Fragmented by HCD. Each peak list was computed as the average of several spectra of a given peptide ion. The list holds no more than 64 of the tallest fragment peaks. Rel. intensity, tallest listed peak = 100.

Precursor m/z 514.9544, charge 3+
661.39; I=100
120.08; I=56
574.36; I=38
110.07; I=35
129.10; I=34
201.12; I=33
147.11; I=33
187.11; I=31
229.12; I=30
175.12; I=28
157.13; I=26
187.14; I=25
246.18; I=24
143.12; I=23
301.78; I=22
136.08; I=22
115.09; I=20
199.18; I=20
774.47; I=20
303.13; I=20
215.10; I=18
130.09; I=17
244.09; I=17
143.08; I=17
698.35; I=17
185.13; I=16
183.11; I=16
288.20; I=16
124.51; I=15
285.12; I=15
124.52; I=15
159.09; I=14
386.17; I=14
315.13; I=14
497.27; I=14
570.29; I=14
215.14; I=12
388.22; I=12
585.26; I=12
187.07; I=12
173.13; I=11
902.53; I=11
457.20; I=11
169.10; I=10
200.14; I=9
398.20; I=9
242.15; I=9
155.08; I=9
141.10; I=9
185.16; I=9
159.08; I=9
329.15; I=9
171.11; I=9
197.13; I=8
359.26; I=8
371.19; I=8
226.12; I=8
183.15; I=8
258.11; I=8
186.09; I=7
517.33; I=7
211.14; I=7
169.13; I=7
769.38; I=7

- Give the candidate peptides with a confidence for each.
  AAIDAGAAGAISGSAIVK
Est. probability: 0.99

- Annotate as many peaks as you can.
  147.11,y1
246.18,y2
359.26,y3
517.33,y5
574.36,y6
661.39,y7
774.47,y8
902.53,y10
143.08,b2
371.19,b4
570.29,b7
698.35,b9
769.38,b10
129.10,y1-H2O
130.09,y1-NH3
115.09,a2
242.15,int. GAI
244.09,int. DAG
303.13,int. SGSA
315.13,int. DAGA

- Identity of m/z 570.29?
  The m/z 570.29 peak is b7, meaning the first 7 residues (AAIDAGA), charge 1+.